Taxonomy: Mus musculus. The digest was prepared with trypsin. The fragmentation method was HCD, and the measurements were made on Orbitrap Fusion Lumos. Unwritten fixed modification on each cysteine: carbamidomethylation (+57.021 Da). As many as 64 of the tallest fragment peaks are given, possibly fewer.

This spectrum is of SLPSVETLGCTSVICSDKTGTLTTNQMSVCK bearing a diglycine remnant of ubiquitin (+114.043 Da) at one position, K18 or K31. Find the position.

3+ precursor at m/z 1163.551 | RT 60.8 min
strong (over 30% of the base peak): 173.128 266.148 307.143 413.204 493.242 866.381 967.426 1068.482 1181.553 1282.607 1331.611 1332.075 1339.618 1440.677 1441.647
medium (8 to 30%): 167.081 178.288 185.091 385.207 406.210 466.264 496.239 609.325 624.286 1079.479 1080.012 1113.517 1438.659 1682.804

K18 is the modified position, so the peptide reads SLPSVETLGCTSVICSDK[GG]TGTLTTNQMSVCK. When tested against y9 at 1068.482, y12 at 1339.618 and y13 at 1440.677, the placement at K18 holds and the placement at K31 does not.

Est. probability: 0.99
Peak annotations:
307.143  y2
406.210  y3
493.242  y4
624.286  y5
866.381  y7
967.426  y8
1068.482  y9
1181.553  y10
1282.607  y11
1339.618  y12
1440.677  y13
1682.804  y14
1331.611  y23++
1438.659  y25++
385.207  b4
466.264  b5-H2O
173.128  a2
167.081  internal-PS-H2O
185.091  internal-PS
413.204  internal-PSVE